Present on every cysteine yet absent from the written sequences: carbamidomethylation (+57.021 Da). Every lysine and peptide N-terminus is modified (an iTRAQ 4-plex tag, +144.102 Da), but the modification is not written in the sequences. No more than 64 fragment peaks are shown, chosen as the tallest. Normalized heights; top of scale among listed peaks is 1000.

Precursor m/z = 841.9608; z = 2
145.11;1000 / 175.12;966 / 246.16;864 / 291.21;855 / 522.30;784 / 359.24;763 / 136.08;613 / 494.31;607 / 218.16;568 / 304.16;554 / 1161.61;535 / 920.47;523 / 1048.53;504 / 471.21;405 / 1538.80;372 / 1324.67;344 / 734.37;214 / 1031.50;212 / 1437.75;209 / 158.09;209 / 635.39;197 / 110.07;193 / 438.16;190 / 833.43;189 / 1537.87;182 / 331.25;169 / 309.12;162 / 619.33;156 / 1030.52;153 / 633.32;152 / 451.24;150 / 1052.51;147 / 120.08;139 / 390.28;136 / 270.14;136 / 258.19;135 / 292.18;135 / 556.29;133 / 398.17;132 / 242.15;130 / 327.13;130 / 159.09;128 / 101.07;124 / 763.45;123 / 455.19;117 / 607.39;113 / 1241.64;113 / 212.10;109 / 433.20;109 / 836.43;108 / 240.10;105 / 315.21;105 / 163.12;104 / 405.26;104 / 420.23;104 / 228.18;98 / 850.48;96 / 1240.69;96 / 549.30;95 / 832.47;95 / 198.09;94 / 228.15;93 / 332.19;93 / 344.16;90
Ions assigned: 175.12 is y(1); 304.16 is y(2); 433.20 is y(3); 633.32 is y(5); 734.37 is y(6); 833.43 is y(7); 920.47 is y(8); 1048.53 is y(9); 1161.61 is y(10); 1324.67 is y(11); 1437.75 is y(12); 246.16 is b(1); 359.24 is b(2); 522.30 is b(3); 635.39 is b(4); 763.45 is b(5); 850.48 is b(6); 158.09 is y(1)-17; 1030.52 is y(9)-18; 1031.50 is y(9)-17; 832.47 is b(6)-18; 218.16 is a(1); 331.25 is a(2); 494.31 is a(3); 607.39 is a(4); 242.15 is int LQ; 101.07 is imm(Q); 136.08 is imm(Y); 145.11 is intact tag
Rank 1: TLYLQSVTSIEER, 0.99
Modifications: only the fixed ones
Formula: C71[13C]3H123N18[15N]O25
Calculated mass: 1681.9009 Da
Precursor mass error: +3.7 ppm
Protein: NEDD8-activating enzyme E1 catalytic subunit (Uba3, Q8C878)
Location: 412-424

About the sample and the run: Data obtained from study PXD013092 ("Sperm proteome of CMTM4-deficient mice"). Sample origin: Mus musculus. Sample details: material: sperm; itraq mix: Cmtm4 knockout and wild type. Digestion protease: trypsin. The mass spectrometer was Q Exactive.